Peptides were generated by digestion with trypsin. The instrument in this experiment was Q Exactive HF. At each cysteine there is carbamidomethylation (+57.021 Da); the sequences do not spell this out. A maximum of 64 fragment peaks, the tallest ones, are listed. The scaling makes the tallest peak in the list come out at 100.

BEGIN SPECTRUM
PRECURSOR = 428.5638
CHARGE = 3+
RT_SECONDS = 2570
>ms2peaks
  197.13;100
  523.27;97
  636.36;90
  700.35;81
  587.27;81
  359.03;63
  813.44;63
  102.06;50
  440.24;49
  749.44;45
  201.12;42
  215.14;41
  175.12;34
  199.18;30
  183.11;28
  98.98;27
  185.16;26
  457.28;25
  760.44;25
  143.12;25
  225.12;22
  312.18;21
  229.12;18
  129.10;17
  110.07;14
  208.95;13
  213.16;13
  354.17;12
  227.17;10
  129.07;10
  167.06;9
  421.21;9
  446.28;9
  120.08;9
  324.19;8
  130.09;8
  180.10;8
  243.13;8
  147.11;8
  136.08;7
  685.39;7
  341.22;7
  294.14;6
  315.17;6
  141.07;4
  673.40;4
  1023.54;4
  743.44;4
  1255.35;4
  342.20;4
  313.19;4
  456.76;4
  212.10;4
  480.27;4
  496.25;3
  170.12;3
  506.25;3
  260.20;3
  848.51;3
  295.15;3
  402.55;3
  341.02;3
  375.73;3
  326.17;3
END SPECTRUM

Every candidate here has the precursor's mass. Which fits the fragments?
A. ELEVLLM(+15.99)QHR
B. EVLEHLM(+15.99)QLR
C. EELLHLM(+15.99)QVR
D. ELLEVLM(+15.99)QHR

Answer: A

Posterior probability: 99%
Explained peaks: 175.12 y1 +R | 312.18 y2 +H | 440.24 y3 +Q | 587.27 y4 +M(+15.99) | 294.14 y4^2+ | 700.35 y5 +L | 813.44 y6 +L | 456.76 y7^2+ +V | 243.13 b2 +EL | 295.15 y2-NH3 | 523.27 y4-CH4SO | 636.36 y5-CH4SO | 749.44 y6-CH4SO | 848.51 y7-CH4SO | 1023.54 y8-H2O | 225.12 b2-H2O | 354.17 b3-H2O | 102.06 a1 | 215.14 a2 | 324.19 internal LEV-H2O | 342.20 internal LEV | 110.07 Imm-H